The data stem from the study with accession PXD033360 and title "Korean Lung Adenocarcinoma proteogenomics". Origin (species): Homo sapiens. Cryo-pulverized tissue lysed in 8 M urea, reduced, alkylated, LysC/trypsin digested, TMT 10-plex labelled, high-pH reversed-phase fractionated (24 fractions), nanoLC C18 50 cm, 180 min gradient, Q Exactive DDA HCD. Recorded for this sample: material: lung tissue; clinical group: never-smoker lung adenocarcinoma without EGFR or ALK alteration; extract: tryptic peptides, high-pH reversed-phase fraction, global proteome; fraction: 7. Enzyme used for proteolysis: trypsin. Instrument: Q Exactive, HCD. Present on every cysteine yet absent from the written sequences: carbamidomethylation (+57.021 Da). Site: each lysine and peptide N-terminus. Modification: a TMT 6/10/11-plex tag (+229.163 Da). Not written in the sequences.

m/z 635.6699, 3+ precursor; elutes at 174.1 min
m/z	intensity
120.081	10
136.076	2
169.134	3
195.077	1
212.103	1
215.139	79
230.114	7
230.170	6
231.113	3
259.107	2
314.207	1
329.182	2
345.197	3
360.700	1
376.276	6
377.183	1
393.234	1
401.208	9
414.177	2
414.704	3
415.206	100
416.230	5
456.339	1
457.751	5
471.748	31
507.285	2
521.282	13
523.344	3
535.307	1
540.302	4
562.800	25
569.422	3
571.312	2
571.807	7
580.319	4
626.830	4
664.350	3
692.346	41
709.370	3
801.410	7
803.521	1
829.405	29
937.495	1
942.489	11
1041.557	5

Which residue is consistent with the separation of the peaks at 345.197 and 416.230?
Gap of 71.033 observed, consistent with residue mass 71.037 for alanine (A).

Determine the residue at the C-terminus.
V (valine).

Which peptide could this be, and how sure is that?
1. DAFEHIVTQFSSVPV [near certain, 99%]

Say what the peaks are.
120.081 → imm F
212.103 → internal TQ-H2O
215.139 → y2
230.114 → internal TQ
230.170 → intact tag
314.207 → y3
329.182 → internal VTQ
345.197 → b1
377.183 → internal TQF
414.177 → internal FEH
415.206 → b5^2
416.230 → b2
471.748 → b6^2
521.282 → b7^2
535.307 → a3
562.800 → b8-H2O^2
571.807 → b8^2
626.830 → b9-H2O^2
664.350 → a4
692.346 → b4
709.370 → b10^2
801.410 → a5
829.405 → b5
942.489 → b6
1041.557 → b7

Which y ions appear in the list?
y2 and y3.

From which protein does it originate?
Nicotinamide phosphoribosyltransferase (NAMPT, P43490), residues 260 to 274.

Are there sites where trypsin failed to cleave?
No site was missed.

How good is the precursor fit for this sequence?
Referenced to the computed m/z of 635.6700, the error is -0.2 ppm.